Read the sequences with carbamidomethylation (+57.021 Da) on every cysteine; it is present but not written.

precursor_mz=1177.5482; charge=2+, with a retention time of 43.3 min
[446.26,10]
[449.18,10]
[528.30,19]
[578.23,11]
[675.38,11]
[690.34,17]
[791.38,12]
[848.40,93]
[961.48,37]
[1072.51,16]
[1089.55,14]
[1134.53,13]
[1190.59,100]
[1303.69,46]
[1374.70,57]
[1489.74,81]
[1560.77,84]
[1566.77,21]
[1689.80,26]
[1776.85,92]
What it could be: {"VMAM(ox)ESEADALTQIGTDELEGK": 0.50, "VM(ox)AMESEADALTQIGTDELEGK": 0.50}
What each peak is for the first candidate: 446.26 [y4] | 690.34 [y6 +DE] | 791.38 [y7 +T] | 848.40 [y8 +G] | 961.48 [y9 +I] | 1089.55 [y10 +Q] | 1190.59 [y11 +T] | 1303.69 [y12 +L] | 1374.70 [y13 +A] | 1489.74 [y14 +D] | 1560.77 [y15 +A] | 1689.80 [y16 +E] | 1776.85 [y17 +S] | 449.18 [b4] | 578.23 [b5 +E] | 1072.51 [y10-17]

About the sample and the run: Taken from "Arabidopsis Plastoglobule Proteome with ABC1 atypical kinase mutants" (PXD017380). Material from Arabidopsis thaliana was analysed. Recorded for this sample: strain: Col-0; time: 2.5 weeks growth; medium: soil, 16 hour photoperiod. The proteins had been digested by trypsin. The experiment used Q Exactive as its mass spectrometer.